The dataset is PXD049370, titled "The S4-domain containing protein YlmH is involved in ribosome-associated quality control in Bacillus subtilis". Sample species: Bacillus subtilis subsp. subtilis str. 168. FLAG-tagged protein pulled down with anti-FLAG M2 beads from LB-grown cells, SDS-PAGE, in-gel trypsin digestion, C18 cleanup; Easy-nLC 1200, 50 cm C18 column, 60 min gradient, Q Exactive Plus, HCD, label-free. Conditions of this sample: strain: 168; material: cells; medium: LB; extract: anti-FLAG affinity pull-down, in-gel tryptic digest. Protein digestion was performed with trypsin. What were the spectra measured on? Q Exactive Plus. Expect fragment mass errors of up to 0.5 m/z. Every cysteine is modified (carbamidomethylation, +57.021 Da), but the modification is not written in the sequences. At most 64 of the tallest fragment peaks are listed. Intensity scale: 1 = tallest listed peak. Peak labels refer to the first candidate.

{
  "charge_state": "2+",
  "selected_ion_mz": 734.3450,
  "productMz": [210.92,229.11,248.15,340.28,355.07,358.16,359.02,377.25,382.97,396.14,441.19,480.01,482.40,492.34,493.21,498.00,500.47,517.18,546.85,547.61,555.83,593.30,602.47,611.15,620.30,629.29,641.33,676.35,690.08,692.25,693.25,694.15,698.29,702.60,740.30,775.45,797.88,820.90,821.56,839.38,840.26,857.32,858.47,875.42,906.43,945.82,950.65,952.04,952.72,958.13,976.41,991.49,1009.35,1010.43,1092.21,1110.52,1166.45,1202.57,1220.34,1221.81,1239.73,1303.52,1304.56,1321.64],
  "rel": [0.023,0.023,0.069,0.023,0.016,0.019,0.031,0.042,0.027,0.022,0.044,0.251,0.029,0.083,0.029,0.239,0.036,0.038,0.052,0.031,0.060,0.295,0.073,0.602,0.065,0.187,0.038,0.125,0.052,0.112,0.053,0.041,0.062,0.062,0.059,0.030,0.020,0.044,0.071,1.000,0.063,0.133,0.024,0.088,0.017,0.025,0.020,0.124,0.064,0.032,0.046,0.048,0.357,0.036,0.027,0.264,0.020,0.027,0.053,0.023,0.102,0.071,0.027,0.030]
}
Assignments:
248.15	y2
377.25	y3
492.34	y4
593.30	y5
740.30	y6
839.38	y7
1009.35	y9
1110.52	y10
555.83	y10(2+)
1239.73	y11
620.30	y11(2+)
229.11	b2
358.16	b3
629.29	b6
875.42	b8
976.41	b9
991.49	y9-H2O
340.28	b3-H2O
441.19	b4-H2O
857.32	b8-H2O
1202.57	b11-H2O
1303.52	b12-H2O
611.15	b6-H2O or y11-H2O(2+)
493.21	y4+i
840.26	y7+i
858.47	b8-H2O+i
1010.43	y9+i
1304.56	b12-H2O+i
Candidates:
1) EVETGLVM[+15.9949]TDETK, 99%
Share of listed intensity explained: 66% | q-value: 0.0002 | Organism: Bacillus subtilis